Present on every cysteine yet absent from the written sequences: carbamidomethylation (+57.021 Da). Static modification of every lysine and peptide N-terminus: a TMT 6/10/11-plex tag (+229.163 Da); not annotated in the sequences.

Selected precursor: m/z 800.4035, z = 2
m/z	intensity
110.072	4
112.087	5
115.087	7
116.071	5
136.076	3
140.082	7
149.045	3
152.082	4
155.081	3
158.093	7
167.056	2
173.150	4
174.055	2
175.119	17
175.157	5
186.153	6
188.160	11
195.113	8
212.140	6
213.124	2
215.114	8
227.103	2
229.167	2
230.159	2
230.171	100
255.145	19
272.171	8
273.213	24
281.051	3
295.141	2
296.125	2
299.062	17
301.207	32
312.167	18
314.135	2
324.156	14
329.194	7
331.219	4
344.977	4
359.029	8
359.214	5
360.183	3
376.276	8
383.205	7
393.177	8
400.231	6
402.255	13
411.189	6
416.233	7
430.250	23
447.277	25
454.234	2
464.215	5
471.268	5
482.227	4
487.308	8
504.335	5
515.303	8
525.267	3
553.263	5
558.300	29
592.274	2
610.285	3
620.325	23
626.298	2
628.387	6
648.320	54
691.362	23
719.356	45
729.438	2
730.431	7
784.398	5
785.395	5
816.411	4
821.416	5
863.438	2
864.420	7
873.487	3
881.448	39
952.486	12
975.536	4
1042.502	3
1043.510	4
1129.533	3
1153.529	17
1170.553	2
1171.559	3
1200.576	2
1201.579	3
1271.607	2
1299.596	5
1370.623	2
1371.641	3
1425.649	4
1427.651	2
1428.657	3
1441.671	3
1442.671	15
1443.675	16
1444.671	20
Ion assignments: 175.119 (y1 +R), 272.171 (y2 +P), 329.194 (y3 +G), 400.231 (y4 +A), 471.268 (y5 +A), 558.300 (y6 +S), 784.398 (y8 +PE), 881.448 (y9 +P), 952.486 (y10 +A), 1170.553 (y11 +W(+31.99)), 1299.596 (y12 +E), 301.207 (b1 +A), 430.250 (b2 +E), 648.320 (b3 +W(+31.99)), 719.356 (b4 +A), 816.411 (b5 +P), 1042.502 (b7 +PE), 1129.533 (b8 +S), 1200.576 (b9 +A), 1271.607 (b10 +A), 158.093 (y1-NH3), 255.145 (y2-NH3), 312.167 (y3-NH3), 383.205 (y4-NH3), 863.438 (y9-H2O), 864.420 (y9-NH3), 1153.529 (y11-NH3), 273.213 (a1), 402.255 (a2), 620.325 (a3), 691.362 (a4), 155.081 (GP internal), 195.113 (PP internal), 227.103 (PE internal), 296.125 (PES-H2O internal), 314.135 (PES internal), 324.156 (PPE internal), 411.189 (PPES internal), 482.227 (PPESA internal), 553.263 (PPESAA internal), 112.087 (imm(R-NH3)), 230.171 (whole tag), 1043.510 (b7 M+1)
Top hit: AEW(+31.99)APPESAAGPR (90%)
Monoisotopic mass: 1598.7892 Da; Explained intensity: 66%; Cleavages seen: 11 of 12; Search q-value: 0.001; Protein: Xaa-Arg dipeptidase (Pm20d2, A3KG59); Residues: 88-100; Organism: Mus musculus; Precursor neutral mass: 1598.792 Da; Order not shown by the fragments: P6-E7

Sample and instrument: This sample is of Mus musculus origin. Sample conditions: strain: C57BL/6 background; material: tibialis anterior muscle; health: mixed: healthy and Duchenne muscular dystrophy models; multiplexed genotypes: wild type, mdx, mdx52 (3 mice each); fraction: IEF fraction 45. The peptides result from digestion with trypsin. The instrument in this experiment was Q Exactive; ions were fragmented by HCD.